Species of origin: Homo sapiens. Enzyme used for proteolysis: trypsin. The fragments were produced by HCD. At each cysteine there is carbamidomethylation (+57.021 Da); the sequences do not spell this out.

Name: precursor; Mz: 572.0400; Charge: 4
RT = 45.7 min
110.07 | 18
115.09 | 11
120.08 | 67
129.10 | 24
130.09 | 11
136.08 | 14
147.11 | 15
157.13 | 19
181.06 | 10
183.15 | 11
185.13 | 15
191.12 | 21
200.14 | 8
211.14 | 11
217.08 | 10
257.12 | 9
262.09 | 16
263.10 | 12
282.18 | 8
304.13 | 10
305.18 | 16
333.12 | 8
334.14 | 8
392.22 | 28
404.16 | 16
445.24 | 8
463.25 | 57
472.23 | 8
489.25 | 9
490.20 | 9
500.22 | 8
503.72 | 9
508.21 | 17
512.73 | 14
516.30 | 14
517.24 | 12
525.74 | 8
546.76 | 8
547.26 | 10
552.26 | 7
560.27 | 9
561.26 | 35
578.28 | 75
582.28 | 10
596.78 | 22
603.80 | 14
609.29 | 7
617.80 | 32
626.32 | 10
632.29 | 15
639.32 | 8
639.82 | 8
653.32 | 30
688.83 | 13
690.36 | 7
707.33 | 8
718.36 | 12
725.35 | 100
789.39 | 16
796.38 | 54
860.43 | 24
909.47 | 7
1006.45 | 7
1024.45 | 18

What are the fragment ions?
110.07 immonium H; 115.09 a2; 120.08 immonium F; 129.10 y1-H2O; 130.09 y1-NH3; 147.11 y1; 157.13 LA-CO internal; 183.15 IP-CO internal; 185.13 LA internal; 211.14 IP internal; 257.12 b3; 262.09 NM[Oxidation] internal; 263.10 FD internal; 282.18 IPA internal; 305.18 y3; 333.12 ANM[Oxidation] internal; 334.14 AFD internal; 392.22 y4; 404.16 b4; 445.24 y5-H2O; 463.25 y5; 489.25 a5; 500.22 b5-NH3; 503.72 b10-H2O++; 508.21 PAHDS internal; 512.73 b10++; 517.24 b5; 552.26 b11-H2O++; 560.27 y6-H2O; 561.26 b11++; 578.28 y6; 609.29 b12-NH3++; 617.80 b12++; 653.32 b13++; 688.83 b14++; 707.33 y7-H2O; 725.35 y7; 796.38 y8; 909.47 y9; 1006.45 b10-H2O; 1024.45 b10

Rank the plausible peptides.
AANM[Oxidation]IPAHDSPLAALAFDASGTK
Probability correct: 0.90
Close rivals: nothing close

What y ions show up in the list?
y1, y3, y4, y5, y6, y7, y8 and y9.